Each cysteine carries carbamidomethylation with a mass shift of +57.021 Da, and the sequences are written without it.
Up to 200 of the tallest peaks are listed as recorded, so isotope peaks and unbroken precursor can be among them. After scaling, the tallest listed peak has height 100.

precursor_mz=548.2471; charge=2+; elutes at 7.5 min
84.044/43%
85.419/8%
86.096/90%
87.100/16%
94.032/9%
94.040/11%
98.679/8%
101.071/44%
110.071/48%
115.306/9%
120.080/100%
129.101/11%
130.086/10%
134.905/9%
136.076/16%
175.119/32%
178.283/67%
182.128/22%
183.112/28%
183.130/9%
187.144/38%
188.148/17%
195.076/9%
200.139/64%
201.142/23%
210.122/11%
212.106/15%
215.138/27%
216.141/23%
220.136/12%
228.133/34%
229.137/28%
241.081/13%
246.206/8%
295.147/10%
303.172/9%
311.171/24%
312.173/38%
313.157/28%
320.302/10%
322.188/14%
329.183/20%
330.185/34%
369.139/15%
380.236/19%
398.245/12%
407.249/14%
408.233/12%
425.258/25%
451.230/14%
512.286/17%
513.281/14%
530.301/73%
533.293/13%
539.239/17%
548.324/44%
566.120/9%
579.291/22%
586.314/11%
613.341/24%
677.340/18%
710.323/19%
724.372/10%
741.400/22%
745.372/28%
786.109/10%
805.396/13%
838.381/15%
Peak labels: 175.119: y1 +R; 322.188: y2 +F; 451.230: y3 +E; 579.291: y4 +Q; 710.323: y5 +M; 838.381: y6 +Q; 241.081: b2-NH3; 369.139: b3-NH3; 101.071: a1; 539.239: p-H2O^2; 84.044: imm(E-H2O); 120.080: imm(F)
Top hit: QEQMQEFR (confidence 95%)
Modifications: none | Elemental formula: C45H70N14O16S | Precursor error: -1.7 ppm | Explained intensity: 22% | Cleavages seen: 6 of 7 | Protein match: Alpha-actinin-4 (ACTN4, O43707) | Protein positions: 764-771 | Taxon: Homo sapiens | Observed mass: 1094.480 Da | Peptide ends: one end was not made by the enzyme

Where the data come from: Sample organism: Homo sapiens. Recorded for this sample: material: conditioned medium; strain: follower subpopulation. Protein digestion was performed with trypsin. Spectra were acquired by HCD fragmentation; the instrument was Thermo Orbitrap Fusion Lumos Tribrid.